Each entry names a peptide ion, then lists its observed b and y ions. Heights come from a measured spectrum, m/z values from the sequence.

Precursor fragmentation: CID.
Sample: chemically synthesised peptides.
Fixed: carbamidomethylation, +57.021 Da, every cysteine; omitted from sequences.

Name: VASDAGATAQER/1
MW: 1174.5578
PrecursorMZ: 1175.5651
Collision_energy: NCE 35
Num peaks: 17
373.172 1 b4
432.220 1 y3
444.209 1 b5
501.230 1 b6
503.257 1 y4
572.267 1 b7
604.305 1 y5
673.315 1 b8
675.342 1 y6
732.363 3 y7
744.352 1 b9
803.401 100 y8
872.411 1 b10
918.428 2 y9
1001.453 1 b11
1005.460 2 y10
1076.497 1 y11

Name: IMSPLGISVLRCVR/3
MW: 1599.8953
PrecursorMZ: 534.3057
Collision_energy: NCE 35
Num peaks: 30
175.119 2 y1
217.613 44 y3^2+
245.132 51 b2
274.187 2 y2
295.663 1 y4^2+
332.164 16 b3
352.205 1 y5^2+
429.217 4 b4
434.218 1 y3
445.255 5 y7^2+
530.308 1 y9^2+
542.301 1 b5
584.350 1 b11^2+
586.850 7 y10^2+
590.319 1 y4
599.322 2 b6
635.377 100 y11^2+
664.365 2 b12^2+
703.403 1 y5
712.406 2 b7
713.899 2 b13^2+
744.413 56 y13^2+
799.438 1 b8
802.472 1 y6
889.504 1 y7
898.507 1 b9
1002.588 1 y8
1011.591 1 b10
1167.692 1 b11
1327.723 1 b12

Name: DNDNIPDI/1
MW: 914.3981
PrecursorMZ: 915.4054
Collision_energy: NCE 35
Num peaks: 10
344.182 6 y3
345.104 1 b3
457.266 4 y4
459.147 7 b4
571.309 2 y5
572.231 100 b5
669.284 1 b6
686.336 1 y6
784.311 4 b7
800.378 1 y7

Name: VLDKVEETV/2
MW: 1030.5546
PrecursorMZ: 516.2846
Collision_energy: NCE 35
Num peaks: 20
213.160 29 b2
219.134 18 y2
228.644 1 b4^2+
278.179 1 b5^2+
328.187 5 b3
348.177 10 y3
407.221 1 b7^2+
410.208 1 y7^2+
456.282 7 b4
457.745 54 b8^2+
466.750 3 y8^2+
477.219 7 y4
555.350 11 b5
576.288 4 y5
684.393 30 b6
704.383 6 y6
813.435 37 b7
819.409 100 y7
914.483 39 b8
932.494 8 y8

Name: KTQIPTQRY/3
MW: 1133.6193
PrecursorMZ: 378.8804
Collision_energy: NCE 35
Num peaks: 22
179.608 1 b3^2+
182.081 28 y1
230.150 19 b2
233.624 2 y3^2+
236.150 7 b4^2+
284.148 1 y4^2+
284.676 3 b5^2+
332.674 48 y5^2+
335.200 8 b6^2+
338.182 7 y2
358.208 52 b3
389.216 9 y6^2+
399.229 2 b7^2+
453.246 6 y7^2+
466.241 21 y3
471.293 100 b4
503.769 9 y8^2+
567.289 17 y4
568.345 4 b5
664.341 42 y5
669.393 1 b6
777.425 1 y6

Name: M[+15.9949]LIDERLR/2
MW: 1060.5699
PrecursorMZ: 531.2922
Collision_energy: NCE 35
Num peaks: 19
175.119 22 y1
261.127 19 b2
287.177 78 y4^2+
288.203 11 y2
344.690 8 y5^2+
374.211 27 b3
387.694 1 b6^2+
401.233 13 y6^2+
444.236 34 b7^2+
444.304 34 y3
457.775 4 y7^2+
489.238 59 b4
573.347 100 y4
618.280 8 b5
688.374 19 y5
774.381 6 b6
801.458 14 y6
887.466 15 b7
914.542 1 y7

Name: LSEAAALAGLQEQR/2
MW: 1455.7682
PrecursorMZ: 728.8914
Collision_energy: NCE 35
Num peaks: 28
303.178 17 y2
330.166 1 b3
401.203 3 b4
401.214 3 y7^2+
432.220 31 y3
472.240 5 b5
493.275 1 y9^2+
543.277 23 b6
560.279 54 y4
564.312 1 y11^2+
628.833 8 y12^2+
656.361 38 b7
672.349 2 y13^2+
673.363 28 y5
727.398 1 b8
730.384 1 y6
784.420 26 b9
801.421 100 y7
897.504 38 b10
914.505 43 y8
985.543 32 y9
1025.563 25 b11
1056.580 10 y10
1127.617 4 y11
1154.605 12 b12
1256.659 1 y12
1282.664 11 b13
1343.691 1 y13

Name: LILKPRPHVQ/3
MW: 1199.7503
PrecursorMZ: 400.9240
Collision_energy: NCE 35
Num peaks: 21
147.076 27 y1
227.175 41 b2
246.145 20 y2
318.682 1 y5^2+
340.259 4 b3
361.258 3 b6^2+
367.209 21 y6^2+
383.204 3 y3
409.784 1 b7^2+
431.256 29 y7^2+
468.354 1 b4
478.314 93 b8^2+
480.257 7 y4
527.848 69 b9^2+
544.340 100 y9^2+
636.358 1 y5
721.508 1 b6
733.410 70 y6
861.505 1 y7
955.620 1 b8
974.589 1 y8